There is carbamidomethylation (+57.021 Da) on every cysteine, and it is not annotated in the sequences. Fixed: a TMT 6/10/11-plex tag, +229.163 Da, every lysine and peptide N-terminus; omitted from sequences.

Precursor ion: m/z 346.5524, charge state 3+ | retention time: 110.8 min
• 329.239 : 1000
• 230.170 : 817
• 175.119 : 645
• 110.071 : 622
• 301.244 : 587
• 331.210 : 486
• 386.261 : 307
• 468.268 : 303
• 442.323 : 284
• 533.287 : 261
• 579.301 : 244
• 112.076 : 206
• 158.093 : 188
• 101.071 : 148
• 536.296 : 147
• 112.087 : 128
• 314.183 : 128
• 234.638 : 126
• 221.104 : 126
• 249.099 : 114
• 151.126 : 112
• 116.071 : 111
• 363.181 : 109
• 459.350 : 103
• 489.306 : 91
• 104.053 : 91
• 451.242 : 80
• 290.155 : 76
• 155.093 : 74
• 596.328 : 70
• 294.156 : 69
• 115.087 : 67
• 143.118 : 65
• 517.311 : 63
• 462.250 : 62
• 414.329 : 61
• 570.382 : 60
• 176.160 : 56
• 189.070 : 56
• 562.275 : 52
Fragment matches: 101.071 -> imm. Q, 110.071 -> imm. H, 112.087 -> imm. R-NH3, 158.093 -> y1-NH3, 175.119 -> y1, 230.170 -> tag ion, 234.638 -> y4++, 290.155 -> y5-NH3++, 294.156 -> internal HGV, 301.244 -> a1, 314.183 -> y3-NH3, 329.239 -> b1, 331.210 -> y3, 414.329 -> a2, 442.323 -> b2, 451.242 -> y4-NH3, 468.268 -> y4, 570.382 -> b3, 579.301 -> y5-NH3, 596.328 -> y5
First choice: VIQHGVR, 99%
Modified residues: only the fixed ones | Elemental formula: C43[13C]4H81N14[15N]O11 | Mass error: +0.9 ppm | Backbone bonds with an ion: 5 of 6 | Order not shown by the fragments: G5-V6

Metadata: Derived from Mus musculus. Sample conditions: strain: C3H/10T1/2; material: cell lysate; extract: 4xS1m aptamer RNA pulldown, RNase A eluate. Proteolysis was carried out with trypsin. Data were collected with HCD fragmentation on LTQ Orbitrap Elite.